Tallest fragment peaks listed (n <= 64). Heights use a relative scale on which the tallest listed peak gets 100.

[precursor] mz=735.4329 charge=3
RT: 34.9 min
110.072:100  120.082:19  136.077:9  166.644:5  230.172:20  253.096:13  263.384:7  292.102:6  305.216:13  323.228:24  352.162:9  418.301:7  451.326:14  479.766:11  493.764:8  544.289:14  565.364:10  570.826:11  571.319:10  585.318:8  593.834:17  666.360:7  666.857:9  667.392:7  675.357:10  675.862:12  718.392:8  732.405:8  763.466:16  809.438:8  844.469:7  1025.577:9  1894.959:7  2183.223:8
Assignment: [+304.2071]-IFEDAK[+304.2071]EPTGGK[+304.2071], very likely, 90%
Modified residues: a TMTpro tag on the N-terminus, a TMTpro tag on K6 and a TMTpro tag on K12
Chemical formula: C81[13C]21H165N17[15N]6O29
Calculated mass: 2203.2670 Da
Error: +4.5 ppm
Explained intensity: 19%
Backbone bonds with an ion: 5 of 11
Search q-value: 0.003
Source protein: Glutaminase liver isoform, mitochondrial (Gls2, Q571F8)
Protein positions: 167-178
Taxon: Mus musculus
Observed mass: 2203.277 Da
Assignments: 120.082 F immonium, 305.216 cleaved tag, 418.301 b1, 451.326 y1, 565.364 b2, 763.466 y5, 809.438 b4

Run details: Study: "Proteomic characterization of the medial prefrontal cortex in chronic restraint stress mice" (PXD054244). The sample derives from Mus musculus. Digestion: trypsin. Instrument for these spectra: Orbitrap Fusion Lumos.